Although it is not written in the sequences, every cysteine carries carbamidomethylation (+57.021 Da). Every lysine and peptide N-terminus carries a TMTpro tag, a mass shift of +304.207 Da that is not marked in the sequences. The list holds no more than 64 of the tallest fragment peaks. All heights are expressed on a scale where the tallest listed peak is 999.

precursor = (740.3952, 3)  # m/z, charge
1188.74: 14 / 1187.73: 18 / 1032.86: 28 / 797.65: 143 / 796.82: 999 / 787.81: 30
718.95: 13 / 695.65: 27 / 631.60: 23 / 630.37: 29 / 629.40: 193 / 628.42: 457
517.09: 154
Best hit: LRPFVDGTAGASDPPCVR
Reliability: 0.60
Precursor neutral mass: 2218.164 Da
Ion assignments: y5 (628.42) | y12 (1187.73) | b6 (1032.86) | b6(2+) (517.09) | b11(2+) (695.65) | b13(2+) (796.82) | b13-H2O(2+) (787.81) | y5 iso1 (629.40) | y12 iso1 (1188.74)

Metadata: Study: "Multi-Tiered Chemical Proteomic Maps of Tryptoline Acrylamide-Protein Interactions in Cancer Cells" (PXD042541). organism=Homo sapiens. Proteins were proteolysed with trypsin. Fragmentation was carried out by CID. MS2 resolution: low (0.5 m/z tolerance).